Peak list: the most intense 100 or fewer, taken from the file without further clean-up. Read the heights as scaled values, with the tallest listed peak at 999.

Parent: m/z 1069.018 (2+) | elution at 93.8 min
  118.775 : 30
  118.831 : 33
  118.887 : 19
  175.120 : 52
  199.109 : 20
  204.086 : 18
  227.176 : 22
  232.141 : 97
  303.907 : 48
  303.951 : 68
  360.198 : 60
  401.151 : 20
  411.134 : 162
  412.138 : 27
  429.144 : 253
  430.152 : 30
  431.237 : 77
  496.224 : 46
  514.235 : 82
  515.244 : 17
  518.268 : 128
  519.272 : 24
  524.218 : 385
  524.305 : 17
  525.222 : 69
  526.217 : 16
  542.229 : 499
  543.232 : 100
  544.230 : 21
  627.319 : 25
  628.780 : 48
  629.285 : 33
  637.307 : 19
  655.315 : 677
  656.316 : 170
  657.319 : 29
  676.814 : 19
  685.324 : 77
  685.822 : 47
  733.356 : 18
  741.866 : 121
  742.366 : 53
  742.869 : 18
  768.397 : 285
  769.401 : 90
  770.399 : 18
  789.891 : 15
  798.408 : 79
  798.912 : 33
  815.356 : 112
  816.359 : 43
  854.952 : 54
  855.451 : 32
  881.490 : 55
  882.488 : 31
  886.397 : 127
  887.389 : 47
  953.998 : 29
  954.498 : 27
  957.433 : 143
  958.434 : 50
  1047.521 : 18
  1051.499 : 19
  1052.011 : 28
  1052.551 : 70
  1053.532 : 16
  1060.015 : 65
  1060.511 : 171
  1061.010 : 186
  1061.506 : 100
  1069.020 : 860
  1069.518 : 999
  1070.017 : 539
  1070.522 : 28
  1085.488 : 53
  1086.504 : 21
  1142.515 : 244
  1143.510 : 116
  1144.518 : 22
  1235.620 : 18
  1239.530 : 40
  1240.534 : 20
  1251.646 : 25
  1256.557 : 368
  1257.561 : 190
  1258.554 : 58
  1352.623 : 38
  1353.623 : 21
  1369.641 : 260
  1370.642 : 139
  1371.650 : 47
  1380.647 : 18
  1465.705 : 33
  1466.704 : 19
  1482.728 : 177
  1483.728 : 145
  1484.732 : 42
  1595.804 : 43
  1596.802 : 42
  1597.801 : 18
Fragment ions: 175.120 y1; 232.141 y2; 360.198 y3; 431.237 y4; 518.268 y5; 815.356 y7; 886.397 y8; 957.433 y9; 1085.488 y10; 1142.515 y11; 1256.557 y12; 628.780 y12 2+; 1369.641 y13; 685.324 y13 2+; 741.866 y14 2+; 1595.804 y15; 798.408 y15 2+; 854.952 y16 2+; 953.998 y18 2+; 429.144 b4; 542.229 b5; 655.315 b6; 768.397 b7; 881.490 b8; 1052.551 b10; 1251.646 b12; 1239.530 y12-NH3; 1352.623 y13-NH3; 676.814 y13-NH3 2+; 733.356 y14-NH3 2+; 789.891 y15-NH3 2+; 411.134 b4-H2O; 524.218 b5-H2O; 637.307 b6-H2O; 401.151 a4; 514.235 a5; 627.319 a6; 1060.015 prec-H2O 2+; 1060.511 prec-NH3 2+; 1069.020 prec 2+; 199.109 PT internal; 227.176 LL internal; 412.138 b4-H2O isotope; 430.152 b4 isotope; 519.272 y5 isotope; 525.222 b5-H2O isotope; 543.232 b5 isotope; 629.285 y12 2+ isotope; 656.316 b6 isotope; 657.319 b6 2nd isotope; 685.822 y13 2+ isotope; 742.366 y14 2+ isotope; 742.869 y14 2+ 2nd isotope; 769.401 b7 isotope; 770.399 b7 2nd isotope; 798.912 y15 2+ isotope; 816.359 y7 isotope; 855.451 y16 2+ isotope; 882.488 b8 isotope; 954.498 y18 2+ isotope; 958.434 y9 isotope; 1061.010 prec-NH3 2+ isotope; 1061.506 prec-NH3 2+ 2nd isotope; 1069.518 prec 2+ isotope; 1070.017 prec 2+ 2nd isotope; 1070.522 prec 2+ 3rd isotope; 1143.510 y11 isotope; 1144.518 y11 2nd isotope; 1240.534 y12-NH3 isotope; 1257.561 y12 isotope; 1258.554 y12 2nd isotope; 1353.623 y13-NH3 isotope; 1370.642 y13 isotope; 1371.650 y13 2nd isotope; 1596.802 y15 isotope; 1597.801 y15 2nd isotope
Best match: C(pyrocam)SPTLLLLNGQAAC(cam)HSAQGR
Certainty: moderate, 75%
Observed mass: 2136.021 Da

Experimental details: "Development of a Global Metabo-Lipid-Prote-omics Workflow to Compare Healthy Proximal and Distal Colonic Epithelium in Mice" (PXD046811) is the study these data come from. The material is from Mus musculus. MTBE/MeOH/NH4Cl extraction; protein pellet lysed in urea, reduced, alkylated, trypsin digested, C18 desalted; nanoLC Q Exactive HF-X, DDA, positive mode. Recorded for this sample: genotype: wild type; health: healthy. enzyme=trypsin. Which instrument and fragmentation? Q Exactive HF-X and HCD.